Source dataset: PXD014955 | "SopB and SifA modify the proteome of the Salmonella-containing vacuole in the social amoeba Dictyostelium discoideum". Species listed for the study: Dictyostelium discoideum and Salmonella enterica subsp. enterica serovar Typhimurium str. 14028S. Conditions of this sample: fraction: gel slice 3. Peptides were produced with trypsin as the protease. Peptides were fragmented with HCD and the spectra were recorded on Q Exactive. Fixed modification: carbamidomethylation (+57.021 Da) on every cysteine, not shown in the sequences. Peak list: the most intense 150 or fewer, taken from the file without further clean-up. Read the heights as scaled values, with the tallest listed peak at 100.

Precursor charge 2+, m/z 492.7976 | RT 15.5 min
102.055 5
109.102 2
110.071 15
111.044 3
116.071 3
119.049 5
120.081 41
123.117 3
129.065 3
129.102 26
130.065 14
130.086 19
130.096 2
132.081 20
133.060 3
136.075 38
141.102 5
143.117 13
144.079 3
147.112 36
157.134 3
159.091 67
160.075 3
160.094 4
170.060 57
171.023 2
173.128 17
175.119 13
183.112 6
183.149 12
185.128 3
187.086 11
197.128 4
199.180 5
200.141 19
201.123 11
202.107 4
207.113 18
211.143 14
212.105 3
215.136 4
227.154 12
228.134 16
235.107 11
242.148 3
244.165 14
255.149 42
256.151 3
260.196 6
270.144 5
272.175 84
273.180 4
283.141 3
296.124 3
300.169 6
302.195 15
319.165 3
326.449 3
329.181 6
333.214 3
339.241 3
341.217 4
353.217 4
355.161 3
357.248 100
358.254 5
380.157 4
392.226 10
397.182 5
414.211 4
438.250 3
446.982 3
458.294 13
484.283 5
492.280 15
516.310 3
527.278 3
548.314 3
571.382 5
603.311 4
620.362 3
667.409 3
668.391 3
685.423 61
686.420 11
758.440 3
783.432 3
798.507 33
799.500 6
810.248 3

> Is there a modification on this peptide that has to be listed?
No modifications to list.

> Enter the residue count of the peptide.
Residues: 8.

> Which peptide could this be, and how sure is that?
WINLTPLK, 99%

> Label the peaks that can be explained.
y3 (357.248); a2 (272.175); Imm-W (159.091); y6 (685.423); y1 (147.112); y7 (798.507); y1-H2O (129.102); y1-NH3 (130.086); int IN (228.134); int PL (211.143); y4 (458.294); int PL-CO (183.149); y6 isotope (686.420); y2 (260.196); int NLT (329.181); b2 (300.169); p-NH3^2+ (484.283); y5 (571.382); y3 isotope (358.254); b3-NH3 (397.182); int LT (215.136); Imm-W isotope (160.094); b3 (414.211); int INL (341.217); a2 isotope (273.180); int LT-H2O (197.128); y6-NH3 (668.391); y6-H2O (667.409)